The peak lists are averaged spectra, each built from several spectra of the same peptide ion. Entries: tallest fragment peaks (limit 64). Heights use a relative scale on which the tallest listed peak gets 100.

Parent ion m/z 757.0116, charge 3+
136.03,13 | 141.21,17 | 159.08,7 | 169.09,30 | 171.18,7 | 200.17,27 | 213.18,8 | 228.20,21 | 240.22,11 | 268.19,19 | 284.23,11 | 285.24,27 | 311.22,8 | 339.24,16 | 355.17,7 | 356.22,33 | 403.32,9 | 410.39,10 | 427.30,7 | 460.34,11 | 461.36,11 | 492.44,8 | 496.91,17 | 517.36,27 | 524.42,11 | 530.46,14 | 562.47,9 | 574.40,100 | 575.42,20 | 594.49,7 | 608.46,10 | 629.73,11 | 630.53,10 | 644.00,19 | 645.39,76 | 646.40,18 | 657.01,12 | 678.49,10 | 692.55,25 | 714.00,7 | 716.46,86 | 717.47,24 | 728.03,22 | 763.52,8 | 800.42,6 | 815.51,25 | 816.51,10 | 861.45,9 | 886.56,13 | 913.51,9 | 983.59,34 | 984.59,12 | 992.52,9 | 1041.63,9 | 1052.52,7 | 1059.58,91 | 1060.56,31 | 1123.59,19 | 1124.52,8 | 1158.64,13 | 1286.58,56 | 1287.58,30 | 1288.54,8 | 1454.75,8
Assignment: APDAAWQHDMYPAVAAGGGGGGGR (confidence 99%)
Modified residues: none | Formula: C97H141N31O31S | Intensity explained: 63% | Backbone bonds with an ion: 14 of 23
Matched peaks: 136.03 Imm-Y; 141.21 a2; 159.08 Imm-W; 169.09 b2; 284.23 b3; 355.17 b4; 403.32 y5; 460.34 y6; 492.44 y13 2+; 496.91 b9 2+; 517.36 y7; 562.47 b10 2+; 574.40 y8; 575.42 y8 M+1; 594.49 b6-H2O; 644.00 b11 2+; 645.39 y9; 646.40 y9 M+1; 692.55 b12 2+; 716.46 y10; 717.47 y10 M+1; 728.03 b13 2+; 815.51 y11; 816.51 y11 M+1; 886.56 y12; 913.51 y19-H2O 2+; 983.59 y13; 984.59 y13 M+1; 992.52 b9; 1123.59 b10; 1124.52 b10 M+1; 1286.58 b11; 1287.58 b11 M+1; 1454.75 b13

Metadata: Organism of origin: Zea mays. How were the ions fragmented? By HCD. MS2 resolution: low (0.5 m/z tolerance).